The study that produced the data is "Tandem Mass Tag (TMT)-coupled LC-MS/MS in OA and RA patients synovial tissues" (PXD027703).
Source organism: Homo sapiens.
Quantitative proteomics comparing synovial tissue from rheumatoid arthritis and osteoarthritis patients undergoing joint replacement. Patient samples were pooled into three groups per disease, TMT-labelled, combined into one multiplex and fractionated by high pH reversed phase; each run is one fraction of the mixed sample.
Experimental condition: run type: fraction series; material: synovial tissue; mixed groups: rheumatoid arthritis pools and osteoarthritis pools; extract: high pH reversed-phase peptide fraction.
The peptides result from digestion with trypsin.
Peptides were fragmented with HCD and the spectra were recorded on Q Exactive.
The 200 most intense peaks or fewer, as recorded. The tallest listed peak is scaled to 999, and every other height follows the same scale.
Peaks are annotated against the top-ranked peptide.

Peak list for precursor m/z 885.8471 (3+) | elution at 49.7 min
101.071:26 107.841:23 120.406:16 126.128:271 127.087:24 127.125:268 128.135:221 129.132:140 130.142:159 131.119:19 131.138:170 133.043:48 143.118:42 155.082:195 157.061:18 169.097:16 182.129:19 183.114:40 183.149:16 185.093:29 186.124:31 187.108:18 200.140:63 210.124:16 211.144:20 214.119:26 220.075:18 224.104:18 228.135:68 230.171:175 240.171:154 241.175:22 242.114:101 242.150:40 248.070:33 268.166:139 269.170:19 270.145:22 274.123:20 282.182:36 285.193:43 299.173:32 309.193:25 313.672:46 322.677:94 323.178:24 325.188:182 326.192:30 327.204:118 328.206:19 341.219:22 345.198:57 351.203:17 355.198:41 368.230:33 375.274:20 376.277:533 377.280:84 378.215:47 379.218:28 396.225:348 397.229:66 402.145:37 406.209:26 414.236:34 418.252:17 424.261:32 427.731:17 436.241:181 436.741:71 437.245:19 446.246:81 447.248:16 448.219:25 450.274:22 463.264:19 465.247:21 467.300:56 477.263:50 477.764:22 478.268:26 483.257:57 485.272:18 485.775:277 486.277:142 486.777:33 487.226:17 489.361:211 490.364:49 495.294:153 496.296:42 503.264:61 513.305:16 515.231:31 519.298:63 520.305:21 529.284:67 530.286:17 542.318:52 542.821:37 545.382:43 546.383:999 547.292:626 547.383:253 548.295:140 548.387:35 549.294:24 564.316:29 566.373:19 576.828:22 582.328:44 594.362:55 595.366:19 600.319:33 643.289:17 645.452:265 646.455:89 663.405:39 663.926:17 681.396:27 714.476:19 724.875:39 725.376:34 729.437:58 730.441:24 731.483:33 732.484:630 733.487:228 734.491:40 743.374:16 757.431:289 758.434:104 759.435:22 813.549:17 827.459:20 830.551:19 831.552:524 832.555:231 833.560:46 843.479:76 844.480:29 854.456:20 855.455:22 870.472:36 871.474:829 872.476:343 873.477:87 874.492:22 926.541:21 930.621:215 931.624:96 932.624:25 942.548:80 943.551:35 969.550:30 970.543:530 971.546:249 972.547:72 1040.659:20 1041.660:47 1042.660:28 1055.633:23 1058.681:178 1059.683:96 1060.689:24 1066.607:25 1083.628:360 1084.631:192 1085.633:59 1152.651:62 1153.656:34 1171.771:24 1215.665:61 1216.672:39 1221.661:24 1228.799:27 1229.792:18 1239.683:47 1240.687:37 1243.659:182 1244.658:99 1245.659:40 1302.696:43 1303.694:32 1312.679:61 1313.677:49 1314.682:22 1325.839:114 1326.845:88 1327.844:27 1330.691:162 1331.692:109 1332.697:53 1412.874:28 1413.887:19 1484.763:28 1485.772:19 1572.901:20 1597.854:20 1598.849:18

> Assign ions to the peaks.
376.277 [y1 +K[TMT6plex]], 489.361 [y2 +I], 546.383 [y3 +G], 645.452 [y4 +V], 732.484 [y5 +S], 831.552 [y6 +V], 930.621 [y7 +V], 1058.681 [y8 +Q], 1171.771 [y9 +I], 1325.839 [y11 +PG], 1412.874 [y12 +S], 1572.901 [y13 +C[Carbamidomethyl]], 345.198 [b1 +[TMT6plex]-D], 446.246 [b2 +T], 547.292 [b3 +T], 757.431 [b5 +PL], 871.474 [b6 +N], 970.543 [b7 +V], 1083.628 [b8 +L], 1243.659 [b9 +C[Carbamidomethyl]], 1330.691 [b10 +S], 1484.763 [b12 +PG], 1597.854 [b13 +I], 714.476 [y5-H2O], 813.549 [y6-H2O], 1041.660 [y8-NH3], 529.284 [b3-H2O], 854.456 [b6-NH3], 1066.607 [b8-NH3], 1312.679 [b10-H2O], 418.252 [a2], 519.298 [a3], 729.437 [a5], 843.479 [a6], 942.548 [a7], 1055.633 [a8], 1215.665 [a9], 1302.696 [a10], 127.087 [int(PG-CO)], 155.082 [int(PG)], 169.097 [int(VS-H2O)], 183.149 [int(PL-CO)], 185.093 [int(SP)], 186.124 [int(NV-CO)], 187.108 [int(VS)], 200.140 [int(LN-CO)], 211.144 [int(PL)], 214.119 [int(NV)], 220.075 [int(C[Carbamidomethyl]S-CO)], 224.104 [int(SPG-H2O)], 228.135 [int(LN)], 242.114 [int(SPG)], 242.150 [int(IQ)], 248.070 [int(C[Carbamidomethyl]S)], 268.166 [int(PGI)], 274.123 [int(LC[Carbamidomethyl])], 299.173 [int(GIQ)], 325.188 [int(PLN)], 327.204 [int(LNV)], 341.219 [int(IQV)], 355.198 [int(SPGI)], 396.225 [int(PGIQ)], 402.145 [int(C[Carbamidomethyl]SPG)], 414.236 [int(QVVS)], 495.294 [int(PGIQV)], 594.362 [int(PGIQVV)], 101.071 [Q immonium], 133.043 [C(cam) immonium], 230.171 [tag ion], 126.128 [reporter ion], 127.125 [reporter ion], 128.135 [reporter ion], 129.132 [reporter ion], 130.142 [reporter ion], 131.138 [reporter ion], 269.170 [int(PGI) isotope], 326.192 [int(PLN) isotope], 328.206 [int(LNV) isotope], 377.280 [y1 isotope], 397.229 [int(PGIQ) isotope], 447.248 [b2 isotope], 490.364 [y2 isotope], 496.296 [int(PGIQV) isotope], 520.305 [a3 isotope], 530.286 [b3-H2O isotope], 547.383 [y3 isotope], 548.295 [b3 isotope], 548.387 [y3 2nd isotope], 549.294 [b3 2nd isotope], 595.366 [int(PGIQVV) isotope], 646.455 [y4 isotope], 730.441 [a5 isotope], 733.487 [y5 isotope], 734.491 [y5 2nd isotope], 758.434 [b5 isotope], 759.435 [b5 2nd isotope], 832.555 [y6 isotope], 833.560 [y6 2nd isotope], 844.480 [a6 isotope], 855.455 [b6-NH3 isotope], 872.476 [b6 isotope], 873.477 [b6 2nd isotope], 931.624 [y7 isotope], 932.624 [y7 2nd isotope], 943.551 [a7 isotope], 971.546 [b7 isotope], 972.547 [b7 2nd isotope], 1042.660 [y8-NH3 isotope], 1059.683 [y8 isotope], 1060.689 [y8 2nd isotope], 1084.631 [b8 isotope], 1085.633 [b8 2nd isotope], 1216.672 [a9 isotope], 1244.658 [b9 isotope], 1245.659 [b9 2nd isotope], 1303.694 [a10 isotope], 1313.677 [b10-H2O isotope], 1314.682 [b10-H2O 2nd isotope], 1326.845 [y11 isotope], 1327.844 [y11 2nd isotope], 1331.692 [b10 isotope], 1332.697 [b10 2nd isotope], 1413.887 [y12 isotope], 1485.772 [b12 isotope], 1598.849 [b13 isotope]

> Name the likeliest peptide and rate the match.
1) [TMT6plex]-DTTPLNVLC[Carbamidomethyl]SPGIQVVSVGIK[TMT6plex] 0.99